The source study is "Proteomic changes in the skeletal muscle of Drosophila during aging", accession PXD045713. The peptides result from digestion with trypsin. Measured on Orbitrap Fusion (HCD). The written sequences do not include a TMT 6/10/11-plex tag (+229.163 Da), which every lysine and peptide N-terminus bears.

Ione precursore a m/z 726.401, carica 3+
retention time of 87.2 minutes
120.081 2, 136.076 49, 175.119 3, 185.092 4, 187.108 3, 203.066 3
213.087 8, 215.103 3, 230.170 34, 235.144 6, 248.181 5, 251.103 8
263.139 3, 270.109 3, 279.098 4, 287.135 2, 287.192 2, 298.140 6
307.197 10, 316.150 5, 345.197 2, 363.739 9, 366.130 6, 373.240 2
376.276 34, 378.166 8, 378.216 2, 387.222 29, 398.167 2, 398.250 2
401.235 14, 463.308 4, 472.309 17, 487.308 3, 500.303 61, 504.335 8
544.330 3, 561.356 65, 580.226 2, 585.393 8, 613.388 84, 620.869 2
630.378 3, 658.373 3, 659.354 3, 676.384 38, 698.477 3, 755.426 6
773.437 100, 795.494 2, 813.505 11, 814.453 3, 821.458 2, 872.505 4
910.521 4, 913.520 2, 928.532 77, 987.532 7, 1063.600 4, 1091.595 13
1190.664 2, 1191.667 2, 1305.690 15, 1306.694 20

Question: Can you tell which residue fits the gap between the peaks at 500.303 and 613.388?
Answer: Here the gap is 113.085, a match for leucine or isoleucine (L/I) with its residue mass of 113.084.

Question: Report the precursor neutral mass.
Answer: Computed: 2176.181 Da. Method: (m/z − 1.00728) × 3.

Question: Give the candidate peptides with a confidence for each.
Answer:
* GNVILSDYVDVPDGQK - 99%

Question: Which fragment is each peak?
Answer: 136.076 imm Y; 185.092 internal PD-CO; 187.108 internal VD-CO; 203.066 internal SD; 213.087 internal PD; 215.103 internal VD; 230.170 intact tag; 235.144 internal YV-CO; 251.103 internal DY-CO; 263.139 internal YV; 270.109 internal PDG; 279.098 internal DY; 287.192 b1; 298.140 internal LSD-H2O; 316.150 internal LSD; 366.130 internal SDY; 373.240 a2; 376.276 y1; 378.166 internal DYV; 378.216 y5-H2O(2+); 387.222 y5(2+); 398.167 internal PDGQ; 401.235 b2; 472.309 a3; 487.308 y2-NH3; 500.303 b3; 504.335 y2; 544.330 y3-NH3; 561.356 y3; 585.393 a4; 613.388 b4; 658.373 y4-H2O; 659.354 y4-NH3; 676.384 y4; 755.426 y5-H2O; 773.437 y5; 795.494 b6-H2O; 813.505 b6; 872.505 y6; 910.521 b7-H2O; 928.532 b7; 987.532 y7; 1063.600 a8; 1091.595 b8; 1190.664 b9; 1191.667 b9 M+1; 1305.690 b10; 1306.694 b10 M+1

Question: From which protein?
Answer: CD109 antigen (Tep2, Q9NFV7), residues 479 to 494; the same sequence is also encoded elsewhere (other genes: 1).